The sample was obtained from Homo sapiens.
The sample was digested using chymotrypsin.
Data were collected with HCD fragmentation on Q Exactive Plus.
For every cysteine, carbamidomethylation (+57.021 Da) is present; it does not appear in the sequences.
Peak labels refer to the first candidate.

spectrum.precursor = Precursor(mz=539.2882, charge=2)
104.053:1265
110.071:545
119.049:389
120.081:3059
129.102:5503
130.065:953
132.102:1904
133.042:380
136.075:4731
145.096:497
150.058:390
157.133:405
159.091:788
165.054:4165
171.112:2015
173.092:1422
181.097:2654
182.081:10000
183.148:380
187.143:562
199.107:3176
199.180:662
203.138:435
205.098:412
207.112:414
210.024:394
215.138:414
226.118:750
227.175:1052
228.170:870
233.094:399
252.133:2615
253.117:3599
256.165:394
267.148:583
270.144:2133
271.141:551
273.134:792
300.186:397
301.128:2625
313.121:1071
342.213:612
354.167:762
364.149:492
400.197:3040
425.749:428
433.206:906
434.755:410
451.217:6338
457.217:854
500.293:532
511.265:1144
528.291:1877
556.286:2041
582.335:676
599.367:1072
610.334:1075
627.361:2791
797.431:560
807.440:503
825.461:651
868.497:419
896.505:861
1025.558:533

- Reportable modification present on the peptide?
  No modification to report.

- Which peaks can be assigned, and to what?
  182.081: y1 +Y | 253.117: y2 +A | 354.167: y3 +T | 451.217: y4 +P | 228.170: b2 +VK | 342.213: b3 +N | 528.291: b4 +W | 627.361: b5 +V | 825.461: b7 +PT | 896.505: b8 +A | 433.206: y4-H2O | 511.265: b4-NH3 | 610.334: b5-NH3 | 807.440: b7-H2O | 500.293: a4 | 599.367: a5 | 868.497: a8 | 252.133: internal PTA-H2O | 270.144: internal PTA | 400.197: internal NWV | 136.075: immonium Y | 159.091: immonium W

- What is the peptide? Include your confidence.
  - VKNWVPTAY - 0.98

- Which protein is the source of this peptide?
  Cytochrome b-c1 complex subunit 10 (UQCR11, O14957), residues 14 to 22.

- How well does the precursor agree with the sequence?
  Theoretical m/z 539.2900; mass error -3.4 ppm.

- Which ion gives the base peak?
  Ion y1 is the peak at m/z 182.081: the last residue (Y), charge 1+.

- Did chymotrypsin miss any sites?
  1 altogether: after W4.